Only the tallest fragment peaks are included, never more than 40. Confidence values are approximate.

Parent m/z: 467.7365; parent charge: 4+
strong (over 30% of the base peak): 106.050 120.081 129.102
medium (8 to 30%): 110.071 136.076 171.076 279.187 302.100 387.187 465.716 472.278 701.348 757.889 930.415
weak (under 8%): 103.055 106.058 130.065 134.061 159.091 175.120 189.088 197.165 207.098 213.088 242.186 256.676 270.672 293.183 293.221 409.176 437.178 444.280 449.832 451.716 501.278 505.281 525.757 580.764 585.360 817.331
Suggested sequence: IKETLPSDHHWGLFTS
How sure: probable, 90%
Lower-ranked matches: none
Modified residues: none; Formula: C86H126N22O25; Calculated monoisotopic mass: 1866.9264 Da; Mass error: -5.1 ppm; Share of listed intensity explained: 52%; Cleavages seen: 7 of 15; Residues whose order the peaks leave open: I1-K2, E3-T4, P6-G12
Matched peaks:
y1: 106.05
imm(H): 110.07
imm(F): 120.08
imm(W): 159.09
y2-H2O: 189.09
y2: 207.10
b2: 242.19
b5++: 293.18
int PSDH: 437.18
a4: 444.28
b4: 472.28
b5: 585.36
b12++: 701.35
b13++: 757.89

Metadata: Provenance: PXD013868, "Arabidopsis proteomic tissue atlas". Source species: Arabidopsis thaliana. Digestion: trypsin. Spectra were recorded on Q Exactive HF using HCD fragmentation.